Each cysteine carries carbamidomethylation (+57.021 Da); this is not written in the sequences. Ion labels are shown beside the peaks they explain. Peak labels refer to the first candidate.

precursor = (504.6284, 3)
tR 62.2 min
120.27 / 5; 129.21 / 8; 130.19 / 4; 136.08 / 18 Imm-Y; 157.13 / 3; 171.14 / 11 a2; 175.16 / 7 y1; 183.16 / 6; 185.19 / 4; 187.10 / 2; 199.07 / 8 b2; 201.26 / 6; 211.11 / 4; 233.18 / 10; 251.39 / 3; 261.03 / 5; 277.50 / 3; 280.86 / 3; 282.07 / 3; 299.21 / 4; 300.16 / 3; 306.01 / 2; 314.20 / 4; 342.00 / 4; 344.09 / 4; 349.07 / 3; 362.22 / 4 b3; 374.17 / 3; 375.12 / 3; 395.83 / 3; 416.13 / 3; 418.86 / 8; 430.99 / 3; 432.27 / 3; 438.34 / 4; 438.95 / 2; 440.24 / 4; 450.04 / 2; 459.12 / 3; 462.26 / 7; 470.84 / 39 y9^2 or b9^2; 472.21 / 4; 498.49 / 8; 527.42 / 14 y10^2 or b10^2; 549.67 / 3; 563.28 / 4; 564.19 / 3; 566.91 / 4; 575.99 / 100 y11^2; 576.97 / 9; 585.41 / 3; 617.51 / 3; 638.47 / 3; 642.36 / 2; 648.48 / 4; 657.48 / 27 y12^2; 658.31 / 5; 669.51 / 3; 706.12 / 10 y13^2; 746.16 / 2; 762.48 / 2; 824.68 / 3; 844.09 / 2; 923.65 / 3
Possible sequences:
1. TPYPLPLASLAGRR, 99%
Mods: none
Molecular formula: C69H114N20O18
Measured neutral mass: 1510.863 Da
Residues the ladder does not order: P4-R13

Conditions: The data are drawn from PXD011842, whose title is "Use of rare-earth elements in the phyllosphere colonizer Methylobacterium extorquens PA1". Species sampled: Methylorubrum extorquens PA1. Conditions of this sample: strain: PA1; material: bacterial cells. The proteins underwent trypsin digestion. The spectra come from Orbitrap Fusion, and fragmentation was by HCD. Fragment tolerance: 0.5 m/z.